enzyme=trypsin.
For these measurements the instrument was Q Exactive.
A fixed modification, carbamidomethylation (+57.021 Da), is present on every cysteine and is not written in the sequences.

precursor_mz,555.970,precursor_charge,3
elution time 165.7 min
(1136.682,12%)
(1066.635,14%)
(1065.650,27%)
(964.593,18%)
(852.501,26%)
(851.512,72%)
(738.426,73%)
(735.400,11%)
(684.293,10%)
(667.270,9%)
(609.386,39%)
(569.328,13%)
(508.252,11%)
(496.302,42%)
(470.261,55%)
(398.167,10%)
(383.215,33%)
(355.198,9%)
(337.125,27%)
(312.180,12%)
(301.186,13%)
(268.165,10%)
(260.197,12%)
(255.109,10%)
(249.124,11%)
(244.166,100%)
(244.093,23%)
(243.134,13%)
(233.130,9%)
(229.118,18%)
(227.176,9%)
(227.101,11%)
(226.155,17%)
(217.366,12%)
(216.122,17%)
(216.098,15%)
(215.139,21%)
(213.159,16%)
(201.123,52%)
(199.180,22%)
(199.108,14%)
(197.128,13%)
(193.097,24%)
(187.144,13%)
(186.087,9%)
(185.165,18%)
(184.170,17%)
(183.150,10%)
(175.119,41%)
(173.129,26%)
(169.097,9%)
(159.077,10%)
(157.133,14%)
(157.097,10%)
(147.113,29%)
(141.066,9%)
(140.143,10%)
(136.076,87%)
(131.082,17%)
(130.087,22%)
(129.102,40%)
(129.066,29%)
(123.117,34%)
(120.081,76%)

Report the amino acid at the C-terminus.
That is arginine (R).

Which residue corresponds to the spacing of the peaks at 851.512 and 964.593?
Difference 113.081, in line with leucine or isoleucine (L/I) (residue mass 113.084).

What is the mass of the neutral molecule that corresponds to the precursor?
1664.888 Da, calculated as (m/z − 1.00728) × 3.

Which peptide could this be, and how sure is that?
GAGTNEATIIEILAHR, almost certain

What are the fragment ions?
ion	m/z
b2	129.066
y1	175.119
b3	186.087
y2	312.180
y3	383.215
y4	496.302
y5	609.386
b8-H2O	684.293
y6	738.426
y7	851.512
y8	964.593
y9	1065.650
y10	1136.682

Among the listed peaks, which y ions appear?
y1, y2, y3, y4, y5, y6, y7, y8, y9 and y10.

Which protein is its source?
Annexin A4 isoform X1 (anxa4, A0AC58GJ28), residues 31 to 46.

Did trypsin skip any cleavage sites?
No.